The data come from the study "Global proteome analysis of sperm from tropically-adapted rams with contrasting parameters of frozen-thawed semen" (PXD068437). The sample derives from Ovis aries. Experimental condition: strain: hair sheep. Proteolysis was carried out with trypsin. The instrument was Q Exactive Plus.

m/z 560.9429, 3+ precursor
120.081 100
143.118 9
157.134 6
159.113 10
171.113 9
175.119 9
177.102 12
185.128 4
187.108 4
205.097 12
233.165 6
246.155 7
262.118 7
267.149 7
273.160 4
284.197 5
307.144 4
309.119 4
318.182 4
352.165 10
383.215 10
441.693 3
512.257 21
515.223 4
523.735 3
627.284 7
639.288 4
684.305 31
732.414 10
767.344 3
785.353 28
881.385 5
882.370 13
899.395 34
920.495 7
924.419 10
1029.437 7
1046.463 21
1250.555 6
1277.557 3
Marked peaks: 120.081 = Imm-F, 143.118 = a2, 171.113 = b2, 175.119 = y1, 177.102 = internal FG-CO, 205.097 = internal FG, 246.155 = y2, 262.118 = internal FN, 284.197 = b3, 318.182 = internal GIF, 352.165 = internal FGF, 383.215 = y3, 441.693 = y8-NH3^2+, 512.257 = y4, 515.223 = y9-NH3^2+, 523.735 = y9^2+, 627.284 = y5, 684.305 = y6, 767.344 = y7-H2O, 785.353 = y7, 881.385 = y8-H2O, 882.370 = y8-NH3, 899.395 = y8, 1029.437 = y9-NH3, 1046.463 = y9, 1250.555 = y11
Top candidate: LGIFGFFNTGDEHAR (0.99)
Mods: none | Monoisotopic mass: 1679.8056 Da | Share of listed intensity explained: 82% | Cleavages seen: 12 of 14 | Measured neutral mass: 1679.807 Da | Residues the ladder does not order: L1-G2, G5-F6